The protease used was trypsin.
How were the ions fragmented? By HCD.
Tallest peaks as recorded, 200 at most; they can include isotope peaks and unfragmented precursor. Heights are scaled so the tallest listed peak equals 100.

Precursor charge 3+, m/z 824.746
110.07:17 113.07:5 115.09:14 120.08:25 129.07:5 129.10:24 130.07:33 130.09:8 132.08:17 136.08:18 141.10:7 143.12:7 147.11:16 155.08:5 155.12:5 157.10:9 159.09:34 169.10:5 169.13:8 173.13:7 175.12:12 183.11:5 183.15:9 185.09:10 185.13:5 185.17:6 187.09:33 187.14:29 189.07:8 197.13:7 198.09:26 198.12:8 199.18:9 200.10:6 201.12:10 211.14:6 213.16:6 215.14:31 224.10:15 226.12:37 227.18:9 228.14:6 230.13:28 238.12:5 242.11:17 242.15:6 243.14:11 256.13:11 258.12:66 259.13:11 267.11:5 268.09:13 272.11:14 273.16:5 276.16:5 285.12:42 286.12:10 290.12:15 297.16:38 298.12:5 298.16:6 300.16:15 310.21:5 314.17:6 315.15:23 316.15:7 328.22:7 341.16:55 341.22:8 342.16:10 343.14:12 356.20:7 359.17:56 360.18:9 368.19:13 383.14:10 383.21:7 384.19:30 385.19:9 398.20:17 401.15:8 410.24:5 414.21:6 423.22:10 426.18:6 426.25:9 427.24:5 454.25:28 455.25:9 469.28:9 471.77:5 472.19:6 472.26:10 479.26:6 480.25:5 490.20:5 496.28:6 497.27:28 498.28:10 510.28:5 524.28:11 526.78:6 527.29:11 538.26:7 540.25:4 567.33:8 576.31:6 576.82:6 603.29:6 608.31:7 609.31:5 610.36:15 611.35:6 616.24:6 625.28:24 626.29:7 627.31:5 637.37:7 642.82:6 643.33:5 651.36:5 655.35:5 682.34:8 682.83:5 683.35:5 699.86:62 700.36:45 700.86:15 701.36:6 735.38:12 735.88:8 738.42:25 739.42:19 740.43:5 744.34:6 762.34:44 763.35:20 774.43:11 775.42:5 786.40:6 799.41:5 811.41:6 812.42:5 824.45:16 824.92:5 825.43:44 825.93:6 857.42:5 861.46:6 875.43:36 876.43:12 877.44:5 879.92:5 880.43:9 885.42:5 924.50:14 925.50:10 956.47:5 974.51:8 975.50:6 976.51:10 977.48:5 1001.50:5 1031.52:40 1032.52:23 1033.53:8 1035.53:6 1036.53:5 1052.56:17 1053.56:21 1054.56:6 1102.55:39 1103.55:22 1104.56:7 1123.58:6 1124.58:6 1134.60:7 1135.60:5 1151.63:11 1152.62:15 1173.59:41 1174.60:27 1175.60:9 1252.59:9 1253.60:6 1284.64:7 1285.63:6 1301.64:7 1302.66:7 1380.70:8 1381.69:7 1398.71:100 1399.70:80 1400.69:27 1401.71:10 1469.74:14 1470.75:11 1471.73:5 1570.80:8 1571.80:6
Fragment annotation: Imm-H at 110.07; Imm-F at 120.08; internal AG at 129.07; y(1)-H2O at 129.10; y(2)-NH3^2 at 130.07; y(1)-NH3 at 130.09; internal AP-CO at 141.10; y(1) at 147.11; internal GV at 157.10; Imm-W at 159.09; internal AP at 169.10; internal VI-CO at 185.17; internal TI-CO at 187.14; internal GM at 189.07; internal TI-H2O at 197.13; internal PQ-CO at 198.12; internal IL-CO at 199.18; internal QA at 200.10; internal VI at 213.16; internal TI at 215.14; internal PQ at 226.12; internal IL at 227.18; internal AGV at 228.14; a(2) at 230.13; internal LE at 243.14; b(2) at 258.12; b(2) M+1 at 259.13; internal GMT-H2O at 272.11; y(2) at 276.16; internal GMT at 290.12; internal APQ at 297.16; internal APQ M+1 at 298.16; internal LEG at 300.16; internal TIL-H2O at 310.21; internal TIL at 328.22; b(3)-H2O at 341.16; internal AGVI at 341.22; b(3)-H2O M+1 at 342.16; b(3) at 359.17; b(3) M+1 at 360.18; internal APQA at 368.19; internal TAPQ at 398.20; y(3) at 423.22; b(4)-H2O at 454.25; b(4)-H2O M+1 at 455.25; b(4) at 472.26; y(4) at 538.26; b(5)-H2O at 567.33; y(5) at 625.28; y(12)-NH3^2 at 642.82; y(12)-NH3^2 M+1 at 643.33; y(13)^2 at 699.86; y(13)^2 M+1 at 700.36; y(13)^2 M+2 at 700.86; y(13)^2 M+3 at 701.36; y(14)^2 at 735.38; y(14)^2 M+1 at 735.88; y(6)-H2O at 744.34; y(6) at 762.34; y(6) M+1 at 763.35; y(7)-H2O at 857.42; y(7) at 875.43; y(7) M+1 at 876.43; y(7) M+2 at 877.44; y(8) at 974.51; y(8) M+1 at 975.50; y(9) at 1031.52; y(9) M+1 at 1032.52; y(9) M+2 at 1033.53; y(10) at 1102.55; y(10) M+1 at 1103.55; y(10) M+2 at 1104.56; y(11) at 1173.59; y(11) M+1 at 1174.60; y(11) M+2 at 1175.60; y(12)-NH3 at 1284.64; y(13)-H2O at 1380.70; y(13) at 1398.71; y(13) M+1 at 1399.70; y(14) at 1469.74; y(14) M+1 at 1470.75; y(15) at 1570.80; y(15) M+1 at 1571.80
Interpretation: AWTILEGMTAPQAAGVIHSDFEK - 0.99
Formula: C111H170N28O34S | Matched intensity: 58% | Backbone bonds with an ion: 17 of 22 | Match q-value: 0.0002 | Observed mass: 2471.216 Da | Residues the ladder does not order: A1-W2, L5-M8, P11-Q12